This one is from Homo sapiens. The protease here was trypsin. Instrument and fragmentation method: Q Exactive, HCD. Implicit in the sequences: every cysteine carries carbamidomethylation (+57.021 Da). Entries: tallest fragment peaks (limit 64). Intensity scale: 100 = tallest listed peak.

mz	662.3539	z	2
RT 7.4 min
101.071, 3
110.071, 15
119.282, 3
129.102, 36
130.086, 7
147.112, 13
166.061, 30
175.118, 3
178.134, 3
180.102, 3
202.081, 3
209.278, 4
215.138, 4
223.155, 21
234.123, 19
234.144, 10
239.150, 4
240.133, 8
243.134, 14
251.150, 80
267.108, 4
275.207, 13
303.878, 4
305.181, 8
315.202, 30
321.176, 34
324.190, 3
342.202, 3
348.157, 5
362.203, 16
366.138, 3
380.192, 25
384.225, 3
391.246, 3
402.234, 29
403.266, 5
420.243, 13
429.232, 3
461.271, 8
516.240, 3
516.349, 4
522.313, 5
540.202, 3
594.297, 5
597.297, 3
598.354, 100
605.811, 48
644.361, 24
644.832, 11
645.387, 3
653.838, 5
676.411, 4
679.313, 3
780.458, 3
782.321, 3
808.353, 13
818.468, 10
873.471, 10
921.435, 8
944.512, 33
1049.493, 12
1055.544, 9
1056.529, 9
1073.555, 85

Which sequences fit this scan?
LHEANNELQKK
Confidence: confident

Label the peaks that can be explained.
[(101.071, "imm Q"), (110.071, "imm H"), (129.102, "y(1)-H2O"), (130.086, "y(1)-NH3"), (147.112, "y(1)"), (215.138, "int. EL-CO"), (223.155, "a(2)"), (243.134, "int. EL"), (251.150, "b(2)"), (267.108, "int. HE"), (275.207, "y(2)"), (380.192, "b(3)"), (403.266, "y(3)"), (516.349, "y(4)"), (597.297, "y(10)-NH3 2+"), (605.811, "y(10) 2+"), (645.387, "y(5)"), (653.838, "parent-NH3 2+"), (679.313, "b(6)"), (808.353, "b(7)"), (873.471, "y(7)"), (921.435, "b(8)"), (944.512, "y(8)"), (1049.493, "b(9)"), (1055.544, "y(9)-H2O"), (1056.529, "y(9)-NH3"), (1073.555, "y(9)")]

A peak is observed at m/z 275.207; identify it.
The signal at m/z 275.207 corresponds to y(2), namely the last 2 residues (KK), charge 1+.

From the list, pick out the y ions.
y1, y2, y3, y4, y5, y7, y8, y9 and y10.